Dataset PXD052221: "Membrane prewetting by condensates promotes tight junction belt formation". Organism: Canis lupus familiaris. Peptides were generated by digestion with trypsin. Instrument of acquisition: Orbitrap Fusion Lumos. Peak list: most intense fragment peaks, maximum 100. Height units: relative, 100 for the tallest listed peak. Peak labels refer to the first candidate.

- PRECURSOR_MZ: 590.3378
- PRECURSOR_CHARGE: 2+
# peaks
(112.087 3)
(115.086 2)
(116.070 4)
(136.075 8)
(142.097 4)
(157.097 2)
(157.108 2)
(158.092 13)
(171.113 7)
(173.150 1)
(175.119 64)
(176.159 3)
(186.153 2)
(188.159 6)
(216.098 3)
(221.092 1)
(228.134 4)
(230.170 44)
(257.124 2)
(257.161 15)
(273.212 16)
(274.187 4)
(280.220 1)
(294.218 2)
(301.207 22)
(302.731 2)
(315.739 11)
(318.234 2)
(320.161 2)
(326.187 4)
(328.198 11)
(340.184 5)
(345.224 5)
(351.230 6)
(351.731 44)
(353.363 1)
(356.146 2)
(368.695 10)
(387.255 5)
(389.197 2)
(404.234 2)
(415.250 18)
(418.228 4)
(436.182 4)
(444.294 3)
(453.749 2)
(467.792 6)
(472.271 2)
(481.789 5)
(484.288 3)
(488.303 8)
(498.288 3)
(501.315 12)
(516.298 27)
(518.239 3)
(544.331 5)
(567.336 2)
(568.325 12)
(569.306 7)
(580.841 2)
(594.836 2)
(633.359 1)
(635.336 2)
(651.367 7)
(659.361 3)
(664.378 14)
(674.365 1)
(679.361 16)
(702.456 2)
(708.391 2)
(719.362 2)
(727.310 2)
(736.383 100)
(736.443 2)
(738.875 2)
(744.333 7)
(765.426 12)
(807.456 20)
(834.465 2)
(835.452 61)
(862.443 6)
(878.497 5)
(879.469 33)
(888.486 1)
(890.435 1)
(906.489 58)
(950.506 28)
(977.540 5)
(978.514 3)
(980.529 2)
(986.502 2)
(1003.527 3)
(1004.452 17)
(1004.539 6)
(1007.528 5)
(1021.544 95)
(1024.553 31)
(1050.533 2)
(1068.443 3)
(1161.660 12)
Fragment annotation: y1 (175.119), y2 (274.187), y3 (345.224), y4 (444.294), y5 (501.315), y6 (664.378), y7 (765.426), y8 (879.469), b1 (301.207), b2 (415.250), b3 (516.298), b4 (679.361), b5 (736.383), b6 (835.452), b7 (906.489), y1-18 (157.108), y1-17 (158.092), y2-17 (257.161), y3-17 (328.198), y5-17 (484.288), y8-17 (862.443), b3-18 (498.288), b5-17 (719.362), b7-18 (888.486), a1 (273.212), a2 (387.255), a3 (488.303), a4 (651.367), a5 (708.391), a6 (807.456), a7 (878.497), internal-GV (157.097), internal-VA (171.113), internal-NT (216.098), internal-YG (221.092), internal-GVA (228.134), internal-YGV (320.161), internal-NTYG (436.182), R-17 immonium (112.087), Y immonium (136.075), cleaved tag (230.170)
What it could be:
1. (tmt)-ANTYGVAVR: 0.99
Chemical formula: C49[13C]4H87N14[15N]O15
Calculated mass: 1178.6611 Da
Precursor mass error: -0.0 ppm
Backbone bonds with an ion: 8 of 8
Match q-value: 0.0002